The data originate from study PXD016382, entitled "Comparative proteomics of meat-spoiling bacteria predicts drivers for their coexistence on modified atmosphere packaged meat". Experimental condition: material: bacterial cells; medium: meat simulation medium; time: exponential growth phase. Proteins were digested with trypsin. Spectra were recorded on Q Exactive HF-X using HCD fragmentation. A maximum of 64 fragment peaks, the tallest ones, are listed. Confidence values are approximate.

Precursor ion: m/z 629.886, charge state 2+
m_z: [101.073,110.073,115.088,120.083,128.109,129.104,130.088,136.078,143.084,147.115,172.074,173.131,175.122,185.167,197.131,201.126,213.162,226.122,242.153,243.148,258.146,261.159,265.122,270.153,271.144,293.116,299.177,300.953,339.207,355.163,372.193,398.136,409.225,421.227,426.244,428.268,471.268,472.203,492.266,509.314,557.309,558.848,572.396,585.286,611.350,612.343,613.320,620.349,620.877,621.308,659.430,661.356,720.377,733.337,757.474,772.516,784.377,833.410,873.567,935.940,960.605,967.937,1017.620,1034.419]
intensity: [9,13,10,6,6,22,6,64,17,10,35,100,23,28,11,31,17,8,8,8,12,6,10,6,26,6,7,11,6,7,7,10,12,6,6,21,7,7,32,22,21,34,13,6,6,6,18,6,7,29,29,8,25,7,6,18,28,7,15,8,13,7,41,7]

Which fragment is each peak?
175.122 y1+ +R
572.396 y5+
659.430 y6+ +S
772.516 y7+ +L
873.567 y8+ +T
960.605 y9+ +S
1017.620 y10+ +G
509.314 y10++
558.848 y11++ +V
143.084 b2+ +AA
242.153 b3+ +V
299.177 b4+ +G
115.088 a2+
620.877 parent-H2O++
258.146 internal LSG

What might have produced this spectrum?
1) AAVGSTLSGIVKR (99%)

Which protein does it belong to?
30S ribosomal protein S1 (rpsA, A0AAW9K3U8, Carnobacterium maltaromaticum), residues 283 to 295.

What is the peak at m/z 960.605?
The peak at m/z 960.605 is y9+: the last 9 residues (STLSGIVKR), charge 1+.